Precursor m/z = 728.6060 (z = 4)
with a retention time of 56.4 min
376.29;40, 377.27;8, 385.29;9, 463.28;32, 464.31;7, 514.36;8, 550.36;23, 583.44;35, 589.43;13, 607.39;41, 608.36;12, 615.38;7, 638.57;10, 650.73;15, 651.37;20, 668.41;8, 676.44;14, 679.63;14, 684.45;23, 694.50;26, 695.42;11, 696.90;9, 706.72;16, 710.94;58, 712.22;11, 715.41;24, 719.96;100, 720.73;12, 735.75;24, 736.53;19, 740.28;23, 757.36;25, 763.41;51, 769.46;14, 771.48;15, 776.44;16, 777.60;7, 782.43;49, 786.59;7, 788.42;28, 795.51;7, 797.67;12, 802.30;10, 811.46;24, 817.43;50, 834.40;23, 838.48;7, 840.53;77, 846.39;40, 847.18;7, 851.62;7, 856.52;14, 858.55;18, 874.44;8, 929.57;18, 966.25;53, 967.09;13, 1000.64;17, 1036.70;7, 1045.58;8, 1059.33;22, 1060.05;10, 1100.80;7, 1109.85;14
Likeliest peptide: RVEHNQSYSQAGITETEWTSGSSK(+229.16)
Confidence: secure
Calculated mass: 2910.3947 Da | Mass error: +0.1 ppm | Matched intensity: 34% | Bond coverage: 12 of 23 | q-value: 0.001 | From protein: Lamina-associated polypeptide 2, isoforms beta/gamma (TMPO, P42167) | Location: 216-239 | Taxon: Homo sapiens | Residues whose order the peaks leave open: R1-E3, H4-Q10, I13-T14, E15-E17
Interpreted peaks:
376.29;40 (y1), 377.27;8 (y1+i), 385.29;9 (b3), 463.28;32 (y2), 464.31;7 (y2+i), 514.36;8 (none), 550.36;23 (y3), 583.44;35 (none), 589.43;13 (none), 607.39;41 (y4), 608.36;12 (none), 615.38;7 (b10(2+)), 638.57;10 (none), 650.73;15 (b11(2+)), 651.37;20 (none), 668.41;8 (none), 676.44;14 (y5-18), 679.63;14 (b12(2+)), 684.45;23 (none), 694.50;26 (y5), 695.42;11 (y5+i), 696.90;9 (none), 706.72;16 (none), 710.94;58 (none), 712.22;11 (none), 715.41;24 (none), 719.96;100 (none), 720.73;12 (none), 735.75;24 (none), 736.53;19 (none), 740.28;23 (none), 757.36;25 (none), 763.41;51 (none), 769.46;14 (none), 771.48;15 (none), 776.44;16 (none), 777.60;7 (none), 782.43;49 (none), 786.59;7 (b14(2+)), 788.42;28 (none), 795.51;7 (y6), 797.67;12 (none), 802.30;10 (none), 811.46;24 (none), 817.43;50 (b22(3+)), 834.40;23 (b7-17), 838.48;7 (none), 840.53;77 (none), 846.39;40 (b23(3+)), 847.18;7 (none), 851.62;7 (none), 856.52;14 (none), 858.55;18 (none), 874.44;8 (none), 929.57;18 (none), 966.25;53 (b17(2+)), 967.09;13 (none), 1000.64;17 (none), 1036.70;7 (none), 1045.58;8 (none), 1059.33;22 (b18(2+)), 1060.05;10 (none), 1100.80;7 (none), 1109.85;14 (b19(2+))

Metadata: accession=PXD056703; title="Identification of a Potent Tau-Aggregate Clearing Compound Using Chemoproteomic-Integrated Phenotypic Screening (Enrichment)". Biological source: Homo sapiens. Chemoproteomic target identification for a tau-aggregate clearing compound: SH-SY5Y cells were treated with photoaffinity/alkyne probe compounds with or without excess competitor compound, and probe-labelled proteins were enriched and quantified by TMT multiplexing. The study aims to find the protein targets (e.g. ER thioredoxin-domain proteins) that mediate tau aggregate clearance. The sample: strain: SH-SY5Y; material: cell lysate; extract: streptavidin enrichment of probe-labelled proteins. Proteins were cut into peptides with trypsin. Acquisition details: instrument Orbitrap Fusion Lumos, fragmentation CID. Fragment masses are of low resolution, good to about 0.5 m/z.